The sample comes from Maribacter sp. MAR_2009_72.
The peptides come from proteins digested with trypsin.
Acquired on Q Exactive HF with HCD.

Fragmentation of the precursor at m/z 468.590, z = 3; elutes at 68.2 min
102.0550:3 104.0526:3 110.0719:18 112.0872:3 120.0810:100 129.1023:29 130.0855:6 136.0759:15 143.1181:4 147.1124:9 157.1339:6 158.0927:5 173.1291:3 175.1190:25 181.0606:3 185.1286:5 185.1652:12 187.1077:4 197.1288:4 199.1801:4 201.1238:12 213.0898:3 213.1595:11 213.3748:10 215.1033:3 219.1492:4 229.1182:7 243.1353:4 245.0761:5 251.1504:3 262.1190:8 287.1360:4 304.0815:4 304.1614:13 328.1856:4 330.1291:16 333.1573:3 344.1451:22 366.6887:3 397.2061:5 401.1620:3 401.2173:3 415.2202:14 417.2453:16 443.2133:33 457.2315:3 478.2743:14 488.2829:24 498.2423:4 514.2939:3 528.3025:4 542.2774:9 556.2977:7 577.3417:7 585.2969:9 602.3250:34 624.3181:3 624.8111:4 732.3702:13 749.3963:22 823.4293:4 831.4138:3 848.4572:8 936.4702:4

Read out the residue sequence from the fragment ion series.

The precursor's neutral mass is 1402.748 Da, given m/z 468.590 and charge 3+.

Reading the y ions from the C-terminus, with water plus a proton (19.018) as the start:
y1 175.1190: +156.1012 = R
y2 304.1614: +129.0424 = E
y3 417.2453: +113.0839 = L/I
y4 488.2829: +71.0376 = A
y5 602.3250: +114.0421 = N
y6 749.3963: +147.0713 = F
y7 848.4572: +99.0609 = V
Gap from the last y ion to MH+: 555.30 = a gap of unknown composition

b-ion series, N-terminus onward, starting at 1.007 (a proton):
b2 229.1182: +228.1109 = a gap, perhaps D + L/I, or E + V, or M + P
b3 344.1451: +115.0269 = D
b4 443.2133: +99.0682 = V
b5 556.2977: +113.0844 = L/I

Sequence with mass gaps: <gap 228.1109>DVLVFNALER. Any L could be I.

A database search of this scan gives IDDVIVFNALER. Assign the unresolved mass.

228.1109: ID, 228.111 by calculation
Whole peptide: calculated 1402.746 Da, measured 1402.748.

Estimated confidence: very high
Peak assignments: immonium E at 102.06, immonium R-17 at 112.09, immonium F at 120.08, internal AL-28 at 157.13, y1-17 at 158.09, y1 at 175.12, internal AL at 185.13, internal VI-28 at 185.17, internal DV-28 at 187.11, a2 at 201.12, internal VI at 213.16, internal DV at 215.10, b2 at 229.12, internal LE at 243.14, internal FN at 262.12, y2-17 at 287.14, y2 at 304.16, internal DVI at 328.19, internal DDV at 330.13, internal FNA at 333.16, b3 at 344.15, y6-17^2 at 366.69, a4 at 415.22, y3 at 417.25, b4 at 443.21, y4 at 488.28, a5 at 528.30, b5 at 556.30, y5-17 at 585.30, y5 at 602.33, y6-17 at 732.37, y6 at 749.40, y7 at 848.46